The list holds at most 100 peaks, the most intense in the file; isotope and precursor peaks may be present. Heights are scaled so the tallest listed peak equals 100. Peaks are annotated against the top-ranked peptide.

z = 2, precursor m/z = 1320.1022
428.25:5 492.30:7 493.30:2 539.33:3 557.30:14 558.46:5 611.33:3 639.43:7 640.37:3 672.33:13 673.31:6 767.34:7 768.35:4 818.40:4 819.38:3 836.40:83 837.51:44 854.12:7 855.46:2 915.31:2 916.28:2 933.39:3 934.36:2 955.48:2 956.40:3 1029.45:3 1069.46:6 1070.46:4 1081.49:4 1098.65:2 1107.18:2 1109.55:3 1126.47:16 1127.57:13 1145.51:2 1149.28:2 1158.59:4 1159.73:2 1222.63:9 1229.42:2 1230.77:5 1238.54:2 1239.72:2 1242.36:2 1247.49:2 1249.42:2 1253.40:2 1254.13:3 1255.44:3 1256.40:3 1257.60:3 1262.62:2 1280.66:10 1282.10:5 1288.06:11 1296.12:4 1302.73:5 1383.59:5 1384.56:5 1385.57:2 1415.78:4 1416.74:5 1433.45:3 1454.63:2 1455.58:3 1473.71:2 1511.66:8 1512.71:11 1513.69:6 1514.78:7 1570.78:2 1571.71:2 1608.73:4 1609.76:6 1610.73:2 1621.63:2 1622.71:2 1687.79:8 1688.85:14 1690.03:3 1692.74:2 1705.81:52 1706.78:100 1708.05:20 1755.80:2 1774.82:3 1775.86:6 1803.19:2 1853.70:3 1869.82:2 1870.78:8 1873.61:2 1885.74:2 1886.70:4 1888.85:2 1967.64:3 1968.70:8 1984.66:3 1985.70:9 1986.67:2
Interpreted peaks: [(428.25, "y4"), (557.30, "y5 +E"), (672.33, "y6 +D"), (915.31, "y9 +GAD"), (1069.46, "y11 +PG"), (1126.47, "y12 +G"), (1383.59, "y15 +AGE"), (1454.63, "y16 +A"), (1511.66, "y17 +G"), (1608.73, "y18 +P"), (1705.81, "y19 +P"), (492.30, "b2 +(tmt)-VY"), (639.43, "b3 +F"), (767.34, "b4 +Q"), (1384.56, "b11"), (1513.69, "b12 +E"), (1570.78, "b13 +G"), (539.33, "y5-H2O"), (955.48, "y10-NH3"), (1109.55, "y12-NH3"), (1687.79, "y19-H2O"), (1688.85, "y19-NH3"), (1774.82, "y20-H3PO4"), (836.40, "b5-H3PO4"), (933.39, "b6-H3PO4"), (1158.59, "b9-H3PO4"), (1415.78, "b12-H3PO4"), (1706.78, "b15-H2O"), (1869.82, "b18-H3PO4"), (611.33, "a3"), (493.30, "b2 13C"), (558.46, "y5 13C"), (640.37, "b3 13C"), (673.31, "y6 13C"), (768.35, "b4 13C"), (837.51, "b5-H3PO4 13C"), (916.28, "y9 13C"), (1070.46, "y11 13C"), (1127.57, "y12 13C"), (1159.73, "b9-H3PO4 13C"), (1385.57, "b11 13C"), (1514.78, "b12 13C"), (1571.71, "b13 13C"), (1690.03, "y19-NH3 13C")]
Top candidate: (tmt)-VYFQS(ph)PPGAAGEGPGGADDEGPVR
Confidence: 99%
PTMs: a TMT 6/10/11-plex tag on the N-terminus and phosphorylation on S5 | Calculated mass: 2638.1904 Da | Precursor mass error: -0.2 ppm | Explained intensity: 68% | Bonds covered: 15 of 23 | Protein: Protein phosphatase 1 regulatory subunit 14B (PPP1R14B, Q96C90) | Residues: 28-51 | Species: Homo sapiens | Order not fixed by the main ion series: V1-Y2, A10-G11, P14-G15, G16-D18, G21-R24

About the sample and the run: Taxon: Homo sapiens. Conditions of this sample: strain: HEK293T; material: cells; extract: phosphopeptide enrichment (Fe-NTA); fraction: 4. The sample was digested using trypsin. The instrument was Orbitrap Fusion Lumos, and the fragmentation method was CID. Fragment tolerance: 0.5 m/z.